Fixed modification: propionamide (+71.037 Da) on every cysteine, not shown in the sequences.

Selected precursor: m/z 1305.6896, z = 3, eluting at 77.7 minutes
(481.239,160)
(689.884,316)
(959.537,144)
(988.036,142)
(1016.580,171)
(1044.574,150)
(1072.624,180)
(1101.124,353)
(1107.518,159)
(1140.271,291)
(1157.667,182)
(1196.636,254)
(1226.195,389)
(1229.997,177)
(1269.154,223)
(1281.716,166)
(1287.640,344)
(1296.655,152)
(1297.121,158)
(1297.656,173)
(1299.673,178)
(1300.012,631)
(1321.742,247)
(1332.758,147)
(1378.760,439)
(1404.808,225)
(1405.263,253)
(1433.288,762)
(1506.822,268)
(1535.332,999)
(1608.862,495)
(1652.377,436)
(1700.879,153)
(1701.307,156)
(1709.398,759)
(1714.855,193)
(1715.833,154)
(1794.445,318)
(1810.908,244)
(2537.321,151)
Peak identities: none made
Likeliest peptide: unidentified

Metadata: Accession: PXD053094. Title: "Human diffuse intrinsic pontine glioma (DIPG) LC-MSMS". The sample material stems from Homo sapiens. Conditions of this sample: material: anti-Flag immunoprecipitate from whole-cell lysate; extract: Flag affinity pull-down, SDS-PAGE gel bands. The digestion used trypsin. Spectra were recorded on Q Exactive HF using HCD fragmentation.